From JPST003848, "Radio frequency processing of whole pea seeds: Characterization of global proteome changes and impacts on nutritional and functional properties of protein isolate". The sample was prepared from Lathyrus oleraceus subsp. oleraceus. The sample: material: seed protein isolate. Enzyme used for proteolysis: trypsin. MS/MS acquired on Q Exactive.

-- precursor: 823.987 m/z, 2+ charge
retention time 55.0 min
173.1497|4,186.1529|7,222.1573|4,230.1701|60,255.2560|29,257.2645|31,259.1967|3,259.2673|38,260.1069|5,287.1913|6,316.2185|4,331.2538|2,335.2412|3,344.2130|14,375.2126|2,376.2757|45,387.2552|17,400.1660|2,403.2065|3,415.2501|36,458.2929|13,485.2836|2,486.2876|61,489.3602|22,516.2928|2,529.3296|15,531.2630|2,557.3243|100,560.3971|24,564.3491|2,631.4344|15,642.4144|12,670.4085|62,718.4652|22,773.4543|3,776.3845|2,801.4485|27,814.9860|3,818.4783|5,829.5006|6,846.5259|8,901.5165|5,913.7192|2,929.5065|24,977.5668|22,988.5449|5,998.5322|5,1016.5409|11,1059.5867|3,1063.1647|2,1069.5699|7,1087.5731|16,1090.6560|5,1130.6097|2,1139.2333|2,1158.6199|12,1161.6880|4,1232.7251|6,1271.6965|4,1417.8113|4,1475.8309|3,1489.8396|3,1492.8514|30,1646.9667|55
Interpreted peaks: 376.28: y1, 489.36: y2, 560.40: y3, 631.43: y4, 718.47: y5, 846.53: y6, 977.57: y7, 1090.66: y8, 1161.69: y9, 1232.73: y10, 287.19: b1, 344.21: b2, 415.25: b3, 486.29: b4, 557.32: b5, 670.41: b6, 801.45: b7, 929.51: b8, 1016.54: b9, 1087.57: b10, 1158.62: b11, 1271.70: b12, 829.50: y6-NH3, 998.53: b9-H2O, 1069.57: b10-H2O, 259.20: a1, 316.22: a2, 387.26: a3, 458.29: a4, 529.33: a5, 642.41: a6, 773.45: a7, 901.52: a8, 988.54: a9, 1059.59: a10, 814.99: prec-H2O^2, 1646.97: prec, 260.11: internal MQ, 230.17: intact tag
Candidates: {"(tmt)-GGAAAIMQSAALK(tmt)": 0.99}
PTMs: a TMT 6/10/11-plex tag on the N-terminus and a TMT 6/10/11-plex tag on K13 | Molecular formula: C66[13C]8H129N17[15N]2O20S | Explained intensity: 80% | Backbone bonds with an ion: 12 of 12 | Protein: SMP domain-containing protein (KIW84_063984, A0A9D5A5J4) | Location: 51-63 | Organism: Pisum sativum | Observed mass: 1645.959 Da